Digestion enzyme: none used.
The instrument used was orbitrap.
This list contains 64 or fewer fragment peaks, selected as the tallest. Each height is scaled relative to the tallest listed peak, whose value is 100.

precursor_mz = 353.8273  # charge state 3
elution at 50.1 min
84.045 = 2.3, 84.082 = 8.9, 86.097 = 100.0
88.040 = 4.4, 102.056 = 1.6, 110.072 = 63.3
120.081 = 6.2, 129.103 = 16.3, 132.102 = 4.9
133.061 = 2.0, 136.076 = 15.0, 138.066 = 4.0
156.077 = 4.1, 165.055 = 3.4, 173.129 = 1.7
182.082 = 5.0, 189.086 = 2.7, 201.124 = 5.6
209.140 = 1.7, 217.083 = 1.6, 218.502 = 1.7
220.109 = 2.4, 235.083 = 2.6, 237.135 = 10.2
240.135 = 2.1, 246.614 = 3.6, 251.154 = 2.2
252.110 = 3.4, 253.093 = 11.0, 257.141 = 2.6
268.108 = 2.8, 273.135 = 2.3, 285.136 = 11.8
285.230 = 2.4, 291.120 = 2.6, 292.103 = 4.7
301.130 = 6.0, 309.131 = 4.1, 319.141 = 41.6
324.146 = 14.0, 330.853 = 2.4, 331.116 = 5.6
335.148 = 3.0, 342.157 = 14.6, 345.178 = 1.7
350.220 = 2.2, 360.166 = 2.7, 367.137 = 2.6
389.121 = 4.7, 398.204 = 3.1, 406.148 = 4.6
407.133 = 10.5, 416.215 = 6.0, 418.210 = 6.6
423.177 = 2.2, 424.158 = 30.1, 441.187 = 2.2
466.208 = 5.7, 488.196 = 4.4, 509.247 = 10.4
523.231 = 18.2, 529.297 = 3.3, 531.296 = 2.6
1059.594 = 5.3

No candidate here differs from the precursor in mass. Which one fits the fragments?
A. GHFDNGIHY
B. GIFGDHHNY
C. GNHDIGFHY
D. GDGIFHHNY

Choice C (GNHDIGFHY). Matched b and y ion counts: 3 for A, 1 for B, 6 for C and 1 for D.

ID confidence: 99%
Explained peaks:
y1 +Y 182.082
y2 +H 319.141
y3 +F 466.208
y4 +G 523.231
b3 +GNH 309.131
b4 +D 424.158
y2-H2O 301.130
b3-H2O 291.120
b3-NH3 292.103
b4-H2O 406.148
b4-NH3 407.133
internal NH 252.110
internal HD 253.093
internal FH-CO 257.141
internal FH 285.136
internal GFH 342.157
internal NHD 367.137
imm. L/I 86.097
imm. D 88.040
imm. H 110.072
imm. F 120.081
imm. Y 136.076